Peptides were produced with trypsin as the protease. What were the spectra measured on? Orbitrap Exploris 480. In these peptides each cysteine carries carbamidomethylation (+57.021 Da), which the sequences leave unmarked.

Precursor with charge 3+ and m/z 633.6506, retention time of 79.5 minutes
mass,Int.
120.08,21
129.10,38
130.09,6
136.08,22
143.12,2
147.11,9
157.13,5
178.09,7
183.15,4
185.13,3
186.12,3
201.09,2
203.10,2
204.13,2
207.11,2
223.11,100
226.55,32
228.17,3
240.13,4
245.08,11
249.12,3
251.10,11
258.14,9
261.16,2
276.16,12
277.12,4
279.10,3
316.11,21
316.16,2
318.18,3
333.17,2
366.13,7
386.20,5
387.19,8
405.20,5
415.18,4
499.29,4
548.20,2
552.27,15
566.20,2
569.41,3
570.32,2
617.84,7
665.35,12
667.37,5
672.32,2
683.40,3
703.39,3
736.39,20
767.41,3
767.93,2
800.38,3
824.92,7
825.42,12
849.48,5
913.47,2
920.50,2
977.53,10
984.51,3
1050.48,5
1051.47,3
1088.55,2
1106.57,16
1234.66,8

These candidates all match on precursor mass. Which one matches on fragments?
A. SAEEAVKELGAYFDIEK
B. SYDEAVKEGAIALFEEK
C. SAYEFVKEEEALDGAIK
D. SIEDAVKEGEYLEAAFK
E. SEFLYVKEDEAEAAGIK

B, i.e. SYDEAVKEGAIALFEEK. Matching b and y ions: 2 for A, 21 for B, 2 for C, 1 for D and 1 for E.

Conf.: firm, 99%
Fragment ions: 223.11 is a2; 129.10 is y1-H2O; 136.08 is Imm-Y; 120.08 is Imm-F; 316.11 is internal DEA; 736.39 is y6; 1106.57 is y10; 552.27 is y4; 825.42 is y15++ 13C; 276.16 is y2; 665.35 is y5; 251.10 is b2; 245.08 is internal DE; 977.53 is y9; 147.11 is y1; 258.14 is y2-H2O; 387.19 is y3-H2O; 1234.66 is y11; 366.13 is b3; 824.92 is y15++; 617.84 is y11++; 130.09 is y1-NH3; 1050.48 is b10; 405.20 is y3; 849.48 is y7; 667.37 is y12++; 157.13 is internal AI-CO; 386.20 is internal KEGA; 277.12 is internal FE; 415.18 is internal DEAV; 279.10 is internal YD; 185.13 is internal AI; 767.41 is y14++; 228.17 is internal VK; 249.12 is internal FE-CO; 566.20 is b5; 1088.55 is y10-H2O; 261.16 is internal LF; 548.20 is b5-H2O; 201.09 is internal EA; 333.17 is y5++; 203.10 is y3++; 920.50 is y8